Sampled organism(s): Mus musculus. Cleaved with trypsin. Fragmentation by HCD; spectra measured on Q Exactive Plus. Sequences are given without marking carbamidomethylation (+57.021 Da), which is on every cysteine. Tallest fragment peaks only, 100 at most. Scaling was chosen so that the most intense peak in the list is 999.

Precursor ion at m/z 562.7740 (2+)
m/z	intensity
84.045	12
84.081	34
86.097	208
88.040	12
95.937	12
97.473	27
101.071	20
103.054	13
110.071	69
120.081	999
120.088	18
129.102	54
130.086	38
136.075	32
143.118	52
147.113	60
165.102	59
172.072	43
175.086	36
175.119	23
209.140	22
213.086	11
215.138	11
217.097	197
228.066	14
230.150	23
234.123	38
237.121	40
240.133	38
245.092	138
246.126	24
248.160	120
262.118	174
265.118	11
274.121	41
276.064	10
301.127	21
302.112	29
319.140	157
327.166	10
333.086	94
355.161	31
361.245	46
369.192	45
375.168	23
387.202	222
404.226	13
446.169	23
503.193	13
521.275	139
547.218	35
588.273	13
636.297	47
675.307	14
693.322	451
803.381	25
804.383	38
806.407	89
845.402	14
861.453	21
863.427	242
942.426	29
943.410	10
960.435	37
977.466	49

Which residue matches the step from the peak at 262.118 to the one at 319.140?
The interval measures 57.022 and matches glycine (G), residue mass 57.021.

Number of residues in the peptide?
It has 10 residues.

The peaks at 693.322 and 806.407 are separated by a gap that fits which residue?
Difference 113.085, in line with leucine or isoleucine (L/I) (residue mass 113.084).

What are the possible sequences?
1. FNGLGDCLTK (0.99)

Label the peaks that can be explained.
147.113  y1
248.160  y2
361.245  y3
521.275  y4
636.297  y5
693.322  y6
806.407  y7
863.427  y8
977.466  y9
262.118  b2
319.140  b3
129.102  y1-H2O
130.086  y1-NH3
230.150  y2-H2O
675.307  y6-H2O
245.092  b2-NH3
301.127  b3-H2O
302.112  b3-NH3
234.123  a2
172.072  internal NG
215.138  internal LT
246.126  internal CL-CO
274.121  internal CL
276.064  internal DC
333.086  internal GDC
375.168  internal CLT
446.169  internal LGDC
84.081  immonium K-NH3
86.097  immonium L/I
88.040  immonium D
120.081  immonium F

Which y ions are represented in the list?
y1, y2, y3, y4, y5, y6, y7, y8 and y9.

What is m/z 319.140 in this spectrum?
That's b3 at m/z 319.140, in other words the first 3 residues (FNG), charge 1+.

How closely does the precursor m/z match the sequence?
Compared with the calculated m/z (562.7739), the error amounts to +0.2 ppm.

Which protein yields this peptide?
ADP/ATP translocase 1 (Slc25a4, P48962), residues 154 to 163.